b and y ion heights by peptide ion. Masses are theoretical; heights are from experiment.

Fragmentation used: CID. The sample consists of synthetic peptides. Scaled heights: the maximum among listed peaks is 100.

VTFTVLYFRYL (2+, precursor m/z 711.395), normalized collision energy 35
295.1652,33% y2
348.1918,1% b3
449.2395,6% b4
451.2664,24% y3
487.2789,1% y7++
537.8027,3% y8++
548.3079,26% b5
564.3160,32% b9++
598.3348,65% y4
611.3370,10% y9++
645.8477,40% b10++
661.3920,32% b6
761.3981,79% y5
824.4553,17% b7
874.4822,100% y6
971.5237,10% b8
973.5505,13% y7
1074.5983,7% y8
1127.6248,87% b9
1221.6666,6% y9
1290.6881,11% b10

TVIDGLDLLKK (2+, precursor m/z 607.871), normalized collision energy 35
201.1234,16% b2
275.2078,4% y2
314.2074,3% b3
388.2918,2% y3
393.7578,9% y7++
429.2344,7% b4
451.2713,5% y8++
486.2558,1% b5
501.3759,16% y4
507.8133,100% y9++
557.3475,7% y10++
599.3399,5% b6
616.4028,8% y5
714.3668,7% b7
729.4869,5% y6
786.5084,42% y7
827.4509,3% b8
901.5353,48% y8
940.5350,3% b9
1014.6194,70% y9
1068.6299,2% b10

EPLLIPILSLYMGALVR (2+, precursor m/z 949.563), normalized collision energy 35
340.1867,1% b3
387.2714,1% y3
453.2708,5% b4
515.3300,3% y5
566.3548,18% b5
646.3705,3% y6
666.8890,2% y12++
723.4311,2% y13++
809.4338,5% y7
836.5151,1% y15++
889.5757,3% b8
922.5179,3% y8
1009.5499,9% y9
1122.6340,5% y10
1235.7180,2% y11
1332.7708,100% y12
1445.8549,6% y13
1558.9390,2% y14